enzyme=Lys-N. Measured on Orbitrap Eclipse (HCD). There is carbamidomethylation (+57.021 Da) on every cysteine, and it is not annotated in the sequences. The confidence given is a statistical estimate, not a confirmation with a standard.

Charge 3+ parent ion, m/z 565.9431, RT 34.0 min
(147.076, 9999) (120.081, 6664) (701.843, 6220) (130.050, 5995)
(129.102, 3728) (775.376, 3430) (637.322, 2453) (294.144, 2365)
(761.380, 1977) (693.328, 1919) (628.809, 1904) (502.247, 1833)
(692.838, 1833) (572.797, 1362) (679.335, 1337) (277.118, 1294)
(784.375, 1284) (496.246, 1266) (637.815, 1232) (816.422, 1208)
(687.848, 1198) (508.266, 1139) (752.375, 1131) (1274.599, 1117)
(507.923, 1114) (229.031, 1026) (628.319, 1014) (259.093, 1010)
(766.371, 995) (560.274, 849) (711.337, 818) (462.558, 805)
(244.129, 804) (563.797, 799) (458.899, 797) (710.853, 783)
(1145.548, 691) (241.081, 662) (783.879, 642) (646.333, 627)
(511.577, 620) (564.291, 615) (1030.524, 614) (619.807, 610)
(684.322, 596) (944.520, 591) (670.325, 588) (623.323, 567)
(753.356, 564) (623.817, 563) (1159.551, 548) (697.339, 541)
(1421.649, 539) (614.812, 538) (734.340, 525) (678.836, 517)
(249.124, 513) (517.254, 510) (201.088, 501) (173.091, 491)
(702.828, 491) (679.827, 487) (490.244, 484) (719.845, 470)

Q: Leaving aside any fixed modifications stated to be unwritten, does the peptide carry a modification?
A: Modifications to report: none.

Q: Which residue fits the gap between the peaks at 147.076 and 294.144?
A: Here the gap is 147.068, a match for phenylalanine (F) with its residue mass of 147.068.

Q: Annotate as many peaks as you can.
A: 147.076 = y1 +Q; 294.144 = y2 +F; 244.129 = b2 +KD; 816.422 = b7; 944.520 = b8 +K; 572.797 = b10^2 +AE; 637.322 = b11^2 +E; 701.843 = b12^2 +E; 775.376 = b13^2 +F; 130.050 = y1-NH3; 277.118 = y2-NH3; 563.797 = b10-H2O^2; 564.291 = b10-NH3^2; 628.319 = b11-H2O^2; 628.809 = b11-NH3^2; 692.838 = b12-H2O^2; 693.328 = b12-NH3^2; 766.371 = b13-H2O^2; 560.274 = prec-NH3^3; 173.091 = int AE-CO; 201.088 = int AE; 241.081 = int EE-H2O; 259.093 = int EE; 120.081 = imm. F

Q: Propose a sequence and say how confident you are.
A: KDESRISKAEEEFQ (prob. 99%)

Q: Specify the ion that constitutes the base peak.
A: The m/z 147.076 peak is y1, meaning the last residue (Q), charge 1+.

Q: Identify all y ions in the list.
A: y1 and y2.

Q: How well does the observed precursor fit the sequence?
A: Theoretical m/z 565.9443; mass error -2.2 ppm.